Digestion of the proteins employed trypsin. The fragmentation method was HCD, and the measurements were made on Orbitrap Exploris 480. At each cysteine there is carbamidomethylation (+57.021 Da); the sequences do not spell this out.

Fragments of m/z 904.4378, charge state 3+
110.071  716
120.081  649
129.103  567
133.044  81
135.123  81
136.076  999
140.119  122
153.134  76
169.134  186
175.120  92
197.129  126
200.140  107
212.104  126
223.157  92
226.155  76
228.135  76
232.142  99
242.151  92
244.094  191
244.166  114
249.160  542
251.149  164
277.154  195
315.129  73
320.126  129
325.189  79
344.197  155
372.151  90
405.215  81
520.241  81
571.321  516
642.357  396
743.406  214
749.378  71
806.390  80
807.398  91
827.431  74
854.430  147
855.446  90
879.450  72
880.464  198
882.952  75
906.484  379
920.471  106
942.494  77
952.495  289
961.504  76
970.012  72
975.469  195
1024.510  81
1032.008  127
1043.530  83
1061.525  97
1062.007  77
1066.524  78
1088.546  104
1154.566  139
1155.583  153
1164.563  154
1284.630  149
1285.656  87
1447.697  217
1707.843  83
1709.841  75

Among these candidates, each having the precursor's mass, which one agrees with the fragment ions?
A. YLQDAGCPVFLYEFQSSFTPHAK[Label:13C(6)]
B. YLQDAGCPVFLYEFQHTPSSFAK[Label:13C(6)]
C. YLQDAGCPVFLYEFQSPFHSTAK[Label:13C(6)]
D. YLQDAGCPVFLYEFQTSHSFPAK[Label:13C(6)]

B - YLQDAGCPVFLYEFQHTPSSFAK[Label:13C(6)]. In terms of matched b and y ions, the counts are 11 for A, 13 for B, 11 for C and 11 for D.

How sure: almost certain, 99%
Assigned peaks:
153.134 y1
642.357 y6
743.406 y7
880.464 y8
1155.583 y10
1284.630 y11
1447.697 y12
1707.843 y14
854.430 y14++
952.495 y16++
277.154 b2
405.215 b3
520.241 b4
135.123 y1-H2O
249.160 a2
169.134 internal PV-CO
197.129 internal PV
242.151 internal LQ
244.094 internal QD
315.129 internal QDA
344.197 internal PVF
372.151 internal QDAG
110.071 imm. H
120.081 imm. F
133.044 imm. C(cam)
136.076 imm. Y